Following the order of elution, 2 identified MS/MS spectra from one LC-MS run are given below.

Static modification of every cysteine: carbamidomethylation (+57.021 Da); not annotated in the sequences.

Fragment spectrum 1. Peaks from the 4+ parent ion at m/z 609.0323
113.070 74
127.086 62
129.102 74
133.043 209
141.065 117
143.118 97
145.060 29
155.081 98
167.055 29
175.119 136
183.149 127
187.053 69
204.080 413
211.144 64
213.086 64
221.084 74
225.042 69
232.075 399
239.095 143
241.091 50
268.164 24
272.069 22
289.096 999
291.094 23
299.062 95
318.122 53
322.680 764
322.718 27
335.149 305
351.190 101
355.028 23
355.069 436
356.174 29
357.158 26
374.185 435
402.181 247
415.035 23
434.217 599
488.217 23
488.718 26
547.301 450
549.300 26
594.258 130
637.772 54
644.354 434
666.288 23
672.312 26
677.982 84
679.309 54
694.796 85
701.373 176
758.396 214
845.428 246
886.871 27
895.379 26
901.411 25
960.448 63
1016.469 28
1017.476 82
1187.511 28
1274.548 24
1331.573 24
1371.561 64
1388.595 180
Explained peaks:
175.119 y1 +R
335.149 y2 +C
434.217 y3 +V
547.301 y4 +L
644.354 y5 +P
322.680 y5^2
701.373 y6 +G
351.190 y6^2
758.396 y7 +G
845.428 y8 +S
960.448 y9 +D
1017.476 y10 +G
1016.469 y19^2
677.982 y19^3
232.075 b2 +CA
289.096 b3 +G
402.181 b4 +I
895.379 b18^2
318.122 y2-NH3
886.871 b18-NH3^2
133.043 a1
204.080 a2
374.185 a4
127.086 int(GP-CO)
145.060 int(SG)
155.081 int(GP)
183.149 int(IP-CO)
211.144 int(IP)
213.086 int(PD)
268.164 int(GIP)
Top candidate: CAGIPDSKKNACNGDSGGPLVCR
Posterior probability: 99%
Monoisotopic mass: 2432.0995 Da
Precursor error: +0.2 ppm
Matched intensity: 75%
Bond coverage: 13 of 22
Order taken from the database: C1-A2, P5-N13

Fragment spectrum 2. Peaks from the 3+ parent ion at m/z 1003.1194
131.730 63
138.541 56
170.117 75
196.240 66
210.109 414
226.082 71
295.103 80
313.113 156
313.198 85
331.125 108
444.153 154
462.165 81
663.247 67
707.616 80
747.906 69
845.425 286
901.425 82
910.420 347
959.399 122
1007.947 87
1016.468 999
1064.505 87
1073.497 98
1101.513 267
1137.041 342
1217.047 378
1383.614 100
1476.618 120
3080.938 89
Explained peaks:
845.425 y8
1476.618 y14
910.420 y17^2 +SKK
1016.468 y19^2 +PD
1101.513 y21^2 +GI
1137.041 y22^2 +A
1217.047 y23^2 +C
331.125 b3 +ENS
462.165 b4 +M
901.425 y17-H2O^2
1007.947 y19-NH3^2
1064.505 y20-NH3^2
226.082 b2-H2O
313.113 b3-H2O
444.153 b4-H2O
959.399 b9-NH3
Top candidate: ENSMLCAGIPDSKKNACNGDSGGPLVCR
Posterior probability: 90%
Monoisotopic mass: 3006.3416 Da
Precursor error: -1.7 ppm
Matched intensity: 73%
Bond coverage: 9 of 27
Order taken from the database: E1-S3, G8-I9, P10-D11, S12-K14, N15-D20, S21-R28

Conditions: The sample comes from Homo sapiens. Frag. method: HCD.